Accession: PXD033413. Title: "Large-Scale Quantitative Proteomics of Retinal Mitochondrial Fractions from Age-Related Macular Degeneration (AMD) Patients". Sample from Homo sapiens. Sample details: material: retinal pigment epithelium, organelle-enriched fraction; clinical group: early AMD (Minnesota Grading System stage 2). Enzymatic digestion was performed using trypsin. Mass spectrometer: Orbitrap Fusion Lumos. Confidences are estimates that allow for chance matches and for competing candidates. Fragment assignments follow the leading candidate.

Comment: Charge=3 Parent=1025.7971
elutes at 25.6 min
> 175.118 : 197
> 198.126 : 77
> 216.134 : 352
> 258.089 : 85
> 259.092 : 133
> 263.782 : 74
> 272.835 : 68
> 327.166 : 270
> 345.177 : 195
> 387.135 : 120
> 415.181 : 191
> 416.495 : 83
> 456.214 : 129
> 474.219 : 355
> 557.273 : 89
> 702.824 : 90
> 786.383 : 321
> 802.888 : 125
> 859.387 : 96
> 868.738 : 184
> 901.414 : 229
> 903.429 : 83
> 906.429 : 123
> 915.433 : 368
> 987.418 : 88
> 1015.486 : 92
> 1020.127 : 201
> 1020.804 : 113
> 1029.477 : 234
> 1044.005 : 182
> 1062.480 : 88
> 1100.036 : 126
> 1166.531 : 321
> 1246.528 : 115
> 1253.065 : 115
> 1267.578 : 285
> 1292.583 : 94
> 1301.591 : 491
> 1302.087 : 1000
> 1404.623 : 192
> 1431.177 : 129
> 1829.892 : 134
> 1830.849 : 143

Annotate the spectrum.
175.12 y(1), 198.13 b(2)-H2O, 216.13 b(2), 258.09 int(PC[Carbamidomethyl]), 259.09 int(EE), 327.17 b(3)-H2O, 345.18 b(3), 387.14 int(EPC[Carbamidomethyl]), 456.21 b(4)-H2O, 474.22 b(4), 557.27 y(5), 702.82 y(12) 2+, 786.38 y(7), 802.89 y(14) 2+, 901.41 y(8), 906.43 y(16)-H2O 2+, 915.43 y(16) 2+, 1015.49 y(18) 2+, 1020.13 prec-NH3 3+, 1029.48 y(9), 1044.01 y(19) 2+, 1166.53 y(10), 1246.53 b(11), 1253.07 y(22) 2+, 1267.58 y(11), 1292.58 y(23)-H2O 2+, 1301.59 y(23) 2+, 1302.09 y(23) 2+ M+1, 1404.62 y(12), 1829.89 y(16)

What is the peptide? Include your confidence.
SKEEPC[Carbamidomethyl]EEGSLPQSLHTHQDTQGTSHR
P(correct): 0.99

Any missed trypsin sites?
Missed after K2; count 1.

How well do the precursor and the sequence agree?
Calculated m/z: 1025.7989; error: -1.7 ppm.